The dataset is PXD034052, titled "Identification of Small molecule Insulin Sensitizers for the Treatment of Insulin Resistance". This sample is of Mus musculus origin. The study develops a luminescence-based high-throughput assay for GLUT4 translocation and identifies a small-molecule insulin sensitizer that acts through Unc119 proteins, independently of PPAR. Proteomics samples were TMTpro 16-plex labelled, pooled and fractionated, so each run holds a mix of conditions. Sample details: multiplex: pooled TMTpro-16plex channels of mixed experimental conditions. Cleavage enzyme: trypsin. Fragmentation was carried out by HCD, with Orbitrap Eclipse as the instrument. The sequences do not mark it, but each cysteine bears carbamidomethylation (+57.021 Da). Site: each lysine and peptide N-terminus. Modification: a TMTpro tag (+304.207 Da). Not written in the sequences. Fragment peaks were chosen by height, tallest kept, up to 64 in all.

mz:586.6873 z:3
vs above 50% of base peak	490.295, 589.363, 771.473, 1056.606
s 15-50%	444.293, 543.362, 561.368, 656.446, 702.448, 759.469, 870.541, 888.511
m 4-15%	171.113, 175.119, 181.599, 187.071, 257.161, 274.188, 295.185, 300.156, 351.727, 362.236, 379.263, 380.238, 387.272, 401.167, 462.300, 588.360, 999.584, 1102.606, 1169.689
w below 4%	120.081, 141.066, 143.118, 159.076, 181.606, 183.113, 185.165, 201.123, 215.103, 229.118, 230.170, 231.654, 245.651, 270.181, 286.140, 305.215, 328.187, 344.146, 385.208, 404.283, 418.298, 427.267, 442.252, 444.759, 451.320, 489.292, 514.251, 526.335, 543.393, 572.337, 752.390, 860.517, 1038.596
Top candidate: GQVLGEVDLVGIVR (confidence 0.99)
Elemental formula: C72[13C]7H137N19[15N]2O23
Calculated mass: 1757.0372 Da
Error: +1.6 ppm
Cleavages seen: 13 of 13
Measured neutral mass: 1757.040 Da
Assigned peaks:
143.118 int LG-CO
159.076 int GE-CO
171.113 int LG
175.119 y1+
187.071 int GE
201.123 int EV-CO
215.103 int VD
229.118 int EV
257.161 y2-NH3+
270.181 int VLG
274.188 y2+
286.140 int GEV
300.156 int LGE
305.215 tag ion
328.187 int VDL
344.146 int EVD
362.236 b1+
385.208 int DLVG
387.272 y3+
401.167 int GEVD
427.267 y4-NH3+
444.293 y4+
462.300 a2+
490.295 b2+
526.335 y5-NH3+
543.362 y5+
561.368 a3+
572.337 b3-NH3+
589.363 b3+
656.446 y6+
702.448 b4+
759.469 b5+
771.473 y7+
860.517 a6+
870.541 y8+
888.511 b6+
999.584 y9+
1038.596 y10-H2O+
1056.606 y10+
1102.606 b8+
1169.689 y11+